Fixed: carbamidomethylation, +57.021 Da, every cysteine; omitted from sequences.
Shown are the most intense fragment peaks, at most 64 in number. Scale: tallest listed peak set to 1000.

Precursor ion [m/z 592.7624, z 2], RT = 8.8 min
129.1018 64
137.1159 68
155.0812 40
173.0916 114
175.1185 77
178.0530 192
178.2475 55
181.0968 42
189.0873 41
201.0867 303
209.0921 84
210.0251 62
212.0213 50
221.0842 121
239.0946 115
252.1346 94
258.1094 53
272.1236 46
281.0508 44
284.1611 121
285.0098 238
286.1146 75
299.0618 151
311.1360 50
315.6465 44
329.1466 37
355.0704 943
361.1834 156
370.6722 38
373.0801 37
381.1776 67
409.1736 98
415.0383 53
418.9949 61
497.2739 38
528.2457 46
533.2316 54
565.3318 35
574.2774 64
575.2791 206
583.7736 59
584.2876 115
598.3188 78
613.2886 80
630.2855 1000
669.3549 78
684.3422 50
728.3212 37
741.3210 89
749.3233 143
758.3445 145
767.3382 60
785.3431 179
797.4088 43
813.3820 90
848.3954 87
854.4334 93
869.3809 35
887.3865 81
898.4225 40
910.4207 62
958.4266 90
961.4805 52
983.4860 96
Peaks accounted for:
- y1 +R, 175.1185
- y3 +GE, 361.1834
- y5 +GD, 533.2316
- y6 +P, 630.2855
- y6++, 315.6465
- y7 +Q, 758.3445
- y8 +E, 887.3865
- y9 +A, 958.4266
- y10++ +P, 528.2457
- y7-NH3, 741.3210
- y7-H2O++, 370.6722
- y8-H2O, 869.3809
- b2-H2O, 209.0921
- b4-H2O, 409.1736
- internal-AEQ-H2O, 311.1360
- internal-AEQ, 329.1466
Peptide: EPAEQPGDGER
Estimated confidence: 0.99
Mods: none | Elemental formula: C47H73N15O21 | Calculated mass: 1183.5105 Da | Precursor mass error: -0.3 ppm | Cleavages seen: 8 of 10 | Neutral mass: 1183.510 Da

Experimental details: Species sampled: Homo sapiens. Sample details: strain: PC-3; material: cells; extract: streptavidin pull-down of APEX-biotinylated proteins; silac mix: light empty-vector APEX control and heavy APEX-G3BP1. Proteins were proteolysed with trypsin. Instrument = Orbitrap Fusion Lumos; fragmentation = HCD.